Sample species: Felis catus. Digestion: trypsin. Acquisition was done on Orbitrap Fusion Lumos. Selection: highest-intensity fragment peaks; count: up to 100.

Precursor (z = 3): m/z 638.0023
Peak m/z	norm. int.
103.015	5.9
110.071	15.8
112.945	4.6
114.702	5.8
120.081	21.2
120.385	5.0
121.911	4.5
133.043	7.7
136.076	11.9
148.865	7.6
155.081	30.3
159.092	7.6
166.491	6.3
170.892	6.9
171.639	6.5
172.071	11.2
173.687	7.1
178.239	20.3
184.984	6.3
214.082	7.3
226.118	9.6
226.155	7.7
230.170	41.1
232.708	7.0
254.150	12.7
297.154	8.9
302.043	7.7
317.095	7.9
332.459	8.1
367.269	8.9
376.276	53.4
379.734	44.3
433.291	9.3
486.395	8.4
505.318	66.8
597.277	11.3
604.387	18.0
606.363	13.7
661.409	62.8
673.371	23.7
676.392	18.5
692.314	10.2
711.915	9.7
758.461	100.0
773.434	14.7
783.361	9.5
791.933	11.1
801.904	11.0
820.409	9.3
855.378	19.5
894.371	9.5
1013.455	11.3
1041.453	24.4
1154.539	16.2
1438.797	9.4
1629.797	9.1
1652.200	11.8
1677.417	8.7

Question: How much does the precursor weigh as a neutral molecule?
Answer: A neutral mass of 1910.985 Da follows from (m/z − 1.00728) × 3.

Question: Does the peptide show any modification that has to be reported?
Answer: Modified: yes (a TMT 6/10/11-plex tag on K15).

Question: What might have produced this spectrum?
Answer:
- NGSPQAHYWLPGVEK[TMT6plex]	0.99

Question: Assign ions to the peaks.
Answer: 758.46 is y5, 505.32 is y2, 661.41 is y4, 376.28 is y1, 379.73 is y5++, 230.17 is intact tag, 155.08 is int PG, 1041.45 is b9, 855.38 is b8, 604.39 is y3, 1154.54 is b10, 110.07 is H immonium, 254.15 is int PGV, 136.08 is Y immonium, 1013.46 is a9, 597.28 is int PQAHY, 172.07 is b2, 692.31 is b7, 226.12 is int PQ, 783.36 is int PQAHYW, 297.15 is int PQA, 159.09 is W immonium

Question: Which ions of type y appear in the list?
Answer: y1, y2, y3, y4 and y5.

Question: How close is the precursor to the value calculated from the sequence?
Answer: The error is +0.5 ppm, given a calculated m/z of 638.0020.